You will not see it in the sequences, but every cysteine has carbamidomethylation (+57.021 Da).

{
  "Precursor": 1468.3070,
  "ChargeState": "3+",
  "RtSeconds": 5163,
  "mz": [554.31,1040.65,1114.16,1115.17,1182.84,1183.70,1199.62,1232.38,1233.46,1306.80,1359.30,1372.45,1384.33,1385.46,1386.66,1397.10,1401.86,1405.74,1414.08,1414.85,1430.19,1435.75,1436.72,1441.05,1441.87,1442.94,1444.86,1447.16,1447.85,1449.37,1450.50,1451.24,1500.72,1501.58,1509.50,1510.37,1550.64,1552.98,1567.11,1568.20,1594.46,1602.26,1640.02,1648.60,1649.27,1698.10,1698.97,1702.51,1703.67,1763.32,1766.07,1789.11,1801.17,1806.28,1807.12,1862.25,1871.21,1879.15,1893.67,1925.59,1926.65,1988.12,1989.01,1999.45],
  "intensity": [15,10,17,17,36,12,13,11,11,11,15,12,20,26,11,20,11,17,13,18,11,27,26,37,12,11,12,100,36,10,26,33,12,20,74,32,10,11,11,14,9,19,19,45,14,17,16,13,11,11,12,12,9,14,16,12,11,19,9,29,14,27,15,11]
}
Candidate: SQNVSM(ox)ESEVYDTPEN(deam)IVHGSGSQLFDHVAECLGDFMEK [50%] / SQNVSM(ox)ESEVYDTPENIVHGSGSQ(deam)LFDHVAECLGDFMEK [25%] / anything else [25%]
Neutral mass: 4401.899 Da
Marked peaks, assuming the first:
mz,ion
554.31,y4
1114.16,y20²⁺
1182.84,y21²⁺
1199.62,y10
1232.38,y22²⁺
1233.46,b23²⁺
1385.46,b12
1386.66,b12 M+1
1401.86,y25-H2O²⁺
1435.75,y12
1436.72,y12 M+1
1509.50,y27²⁺
1550.64,y13
1567.11,y28²⁺
1640.02,y29-H2O²⁺
1648.60,y29²⁺
1806.28,y32²⁺
1871.21,y33²⁺
1925.59,b35²⁺
1988.12,y35²⁺

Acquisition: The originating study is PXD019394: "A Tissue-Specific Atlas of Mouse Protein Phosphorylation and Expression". Species: Mus musculus. The sample: run type: fraction series; material: brain; extract: whole proteome, in-gel tryptic digest; fraction: 5. Proteins were cut into peptides with trypsin. Run on LTQ Orbitrap, fragmented with CID. Fragments were measured at unit resolution, so match them within 0.5 m/z.